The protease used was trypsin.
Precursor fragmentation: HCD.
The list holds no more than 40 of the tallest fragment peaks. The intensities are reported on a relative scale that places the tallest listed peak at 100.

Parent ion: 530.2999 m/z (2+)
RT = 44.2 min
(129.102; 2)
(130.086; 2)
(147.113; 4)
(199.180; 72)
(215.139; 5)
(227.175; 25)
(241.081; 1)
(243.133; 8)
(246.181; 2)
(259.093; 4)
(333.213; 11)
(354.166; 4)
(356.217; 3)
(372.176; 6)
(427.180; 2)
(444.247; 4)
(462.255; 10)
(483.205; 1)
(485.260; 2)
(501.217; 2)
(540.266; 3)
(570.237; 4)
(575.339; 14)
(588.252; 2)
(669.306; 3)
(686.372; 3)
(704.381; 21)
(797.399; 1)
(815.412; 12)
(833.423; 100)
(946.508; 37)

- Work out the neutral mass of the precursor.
  1058.585 Da, which is the difference m/z − 1.00728 multiplied by 2.

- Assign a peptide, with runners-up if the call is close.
  ILEEIESVK [almost certain, 99%]

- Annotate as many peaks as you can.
  129.10 (y1-18) | 130.09 (y1-17) | 147.11 (y1) | 199.18 (a2) | 215.14 (internal LE-28) | 227.18 (b2) | 241.08 (internal EE-18) | 243.13 (internal LE) | 246.18 (y2) | 259.09 (internal EE) | 333.21 (y3) | 354.17 (internal LEE-18) | 356.22 (b3) | 372.18 (internal LEE) | 444.25 (y4-18) | 462.26 (y4) | 485.26 (b4) | 501.22 (internal EEIE) | 575.34 (y5) | 686.37 (y6-18) | 704.38 (y6) | 815.41 (y7-18) | 833.42 (y7) | 946.51 (y8)

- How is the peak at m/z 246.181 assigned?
  At m/z 246.181 the ion is y2, which denotes the last 2 residues (VK), charge 1+.